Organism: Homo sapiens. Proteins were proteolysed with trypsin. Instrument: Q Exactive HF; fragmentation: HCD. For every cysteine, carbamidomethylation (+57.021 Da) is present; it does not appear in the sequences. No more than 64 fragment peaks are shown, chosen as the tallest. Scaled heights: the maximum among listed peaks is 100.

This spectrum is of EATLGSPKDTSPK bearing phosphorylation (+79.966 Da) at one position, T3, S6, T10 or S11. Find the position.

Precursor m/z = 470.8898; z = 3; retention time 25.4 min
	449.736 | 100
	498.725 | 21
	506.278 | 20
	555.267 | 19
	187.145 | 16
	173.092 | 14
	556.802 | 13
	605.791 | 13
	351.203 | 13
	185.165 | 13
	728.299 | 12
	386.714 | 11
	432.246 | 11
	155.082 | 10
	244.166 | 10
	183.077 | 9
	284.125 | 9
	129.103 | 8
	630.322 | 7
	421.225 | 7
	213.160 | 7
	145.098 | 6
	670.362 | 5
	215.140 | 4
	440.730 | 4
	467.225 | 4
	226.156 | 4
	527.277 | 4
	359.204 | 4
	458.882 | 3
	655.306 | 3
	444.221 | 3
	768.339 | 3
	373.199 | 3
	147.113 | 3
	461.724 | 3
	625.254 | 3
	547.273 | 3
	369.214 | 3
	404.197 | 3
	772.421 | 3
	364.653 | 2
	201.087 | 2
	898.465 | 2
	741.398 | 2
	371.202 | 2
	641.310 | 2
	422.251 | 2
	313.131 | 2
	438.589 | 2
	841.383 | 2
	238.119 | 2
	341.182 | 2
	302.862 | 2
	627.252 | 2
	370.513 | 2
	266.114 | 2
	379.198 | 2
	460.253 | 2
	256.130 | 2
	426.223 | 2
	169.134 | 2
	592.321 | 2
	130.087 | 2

The assignment to S6 agrees with y9++ at 498.725 and y10++ at 555.267, while the assignment to T3 does not. Ion(s) y7++ at 386.714, y4 at 432.246 and y5 at 547.273: match for S6, no match for T10. Ion evidence (y7++ at 386.714, y4 at 432.246 and y5 at 547.273) fits S6, not S11. The peptide is EATLGS(ph)PKDTSPK, with the modification on S6.

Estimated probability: 0.99
Annotation:
- 129.103: y1-H2O
- 130.087: y1-NH3
- 147.113: y1
- 173.092: a2
- 183.077: b2-H2O
- 187.145: int(TL-CO)
- 201.087: b2
- 215.140: int(TL)
- 226.156: y2-H2O
- 244.166: y2
- 284.125: b3-H2O
- 341.182: int(PKD)
- 370.513: y10+++
- 386.714: y7++
- 404.197: y11+++
- 421.225: y8-H3PO4++
- 432.246: y4
- 449.736: y9-H3PO4++
- 498.725: y9++
- 506.278: y10-H3PO4++
- 547.273: y5
- 555.267: y10++
- 556.802: y11-H3PO4++
- 592.321: y12-H3PO4++
- 605.791: y11++
- 641.310: y12++
- 772.421: y7
- 898.465: y9-H3PO4